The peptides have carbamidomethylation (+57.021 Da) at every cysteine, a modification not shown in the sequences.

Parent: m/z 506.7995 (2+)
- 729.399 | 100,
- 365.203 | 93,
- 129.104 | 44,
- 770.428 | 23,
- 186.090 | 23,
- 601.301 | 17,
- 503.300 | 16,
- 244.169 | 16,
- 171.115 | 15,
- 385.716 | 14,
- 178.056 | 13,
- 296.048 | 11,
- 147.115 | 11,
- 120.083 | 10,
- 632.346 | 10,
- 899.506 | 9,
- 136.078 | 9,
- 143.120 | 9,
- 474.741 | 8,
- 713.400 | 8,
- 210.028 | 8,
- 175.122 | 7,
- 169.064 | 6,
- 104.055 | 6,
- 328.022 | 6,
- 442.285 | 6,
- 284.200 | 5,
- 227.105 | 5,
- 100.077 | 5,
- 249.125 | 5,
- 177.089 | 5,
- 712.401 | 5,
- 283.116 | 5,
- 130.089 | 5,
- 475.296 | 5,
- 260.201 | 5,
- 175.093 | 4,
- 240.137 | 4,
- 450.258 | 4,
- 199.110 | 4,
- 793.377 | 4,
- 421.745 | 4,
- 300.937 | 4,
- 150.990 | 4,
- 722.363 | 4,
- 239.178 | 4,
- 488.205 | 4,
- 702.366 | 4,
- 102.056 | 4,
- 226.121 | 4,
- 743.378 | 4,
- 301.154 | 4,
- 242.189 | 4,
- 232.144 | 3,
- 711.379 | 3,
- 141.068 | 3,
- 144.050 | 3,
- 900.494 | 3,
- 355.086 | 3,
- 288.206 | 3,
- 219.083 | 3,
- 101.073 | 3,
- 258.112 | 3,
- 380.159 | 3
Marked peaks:
y1 +K	147.115
y4 +AER	503.300
y5 +E	632.346
y6 +P	729.399
y6++	365.203
y7++ +I	421.745
y8 +G	899.506
y8++	450.258
b2 +IG	171.115
b3 +I	284.200
y1-H2O	129.104
y1-NH3	130.089
a2	143.120
int PE-CO	199.110
int PE	227.105
imm(E)	102.056
Top candidate: IGIPEAERK (confidence 0.99)
Modifications: none
Elemental formula: C44H77N13O14
Calculated monoisotopic mass: 1011.5713 Da
Mass error: +13.0 ppm
Cleavages seen: 6 of 8
Precursor neutral mass: 1011.584 Da
Order not fixed by the main ion series: A6-R8

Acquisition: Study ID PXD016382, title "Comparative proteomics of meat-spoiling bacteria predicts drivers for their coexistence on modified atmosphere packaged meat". Sample details: material: bacterial cells; medium: meat simulation medium; time: exponential growth phase. For digestion, trypsin was used. Fragmentation was carried out by HCD, with Q Exactive HF-X as the instrument.